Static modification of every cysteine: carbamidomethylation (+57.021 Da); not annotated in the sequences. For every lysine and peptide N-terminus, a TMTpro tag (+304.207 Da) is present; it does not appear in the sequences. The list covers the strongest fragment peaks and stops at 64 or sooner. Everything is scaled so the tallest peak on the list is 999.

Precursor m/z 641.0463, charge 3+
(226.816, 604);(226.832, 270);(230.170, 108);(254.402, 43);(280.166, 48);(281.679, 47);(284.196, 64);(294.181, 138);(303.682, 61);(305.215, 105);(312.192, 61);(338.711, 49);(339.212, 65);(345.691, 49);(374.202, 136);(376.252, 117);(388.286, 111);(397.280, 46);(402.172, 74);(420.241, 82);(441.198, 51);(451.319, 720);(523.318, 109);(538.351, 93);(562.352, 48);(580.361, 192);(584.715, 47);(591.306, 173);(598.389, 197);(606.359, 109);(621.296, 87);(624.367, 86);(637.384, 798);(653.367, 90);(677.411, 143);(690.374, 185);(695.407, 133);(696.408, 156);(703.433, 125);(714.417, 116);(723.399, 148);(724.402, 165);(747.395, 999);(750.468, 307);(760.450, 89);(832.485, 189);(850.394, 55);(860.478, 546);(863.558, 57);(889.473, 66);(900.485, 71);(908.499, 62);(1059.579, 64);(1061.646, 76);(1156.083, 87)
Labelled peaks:
mz,ion
451.319,y1
580.361,y2
637.384,y3
750.468,y4
863.558,y5
1061.646,y7
420.241,b1
591.306,b3
690.374,b4
747.395,b5
860.478,b6
562.352,y2-H2O
281.679,y2-H2O^2
832.485,a6
284.196,int. ILG
294.181,int. IPT-H2O
312.192,int. IPT
305.215,cleaved tag
First choice: DNGVGIPTILGEK
Reliability: 99%
Alternative assignments: none
Modifications: only the fixed ones
Molecular formula: C73[13C]14H147N17[15N]4O26
Intensity explained: 54%
Bonds covered: 10 of 12
Taxon: Bdellovibrio bacteriovorus
Order taken from the database: N2-G3, P7-T8

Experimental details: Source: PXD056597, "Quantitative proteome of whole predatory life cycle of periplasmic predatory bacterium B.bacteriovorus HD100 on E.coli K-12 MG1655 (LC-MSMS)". organism=Bdellovibrio bacteriovorus HD100. Sample conditions: strain: HD100 and K-12 MG1655; material: cell pellet; genotype: wild type; medium: Ca/HEPES buffer. Peptides were generated by digestion with trypsin. Instrument: Orbitrap Fusion Lumos.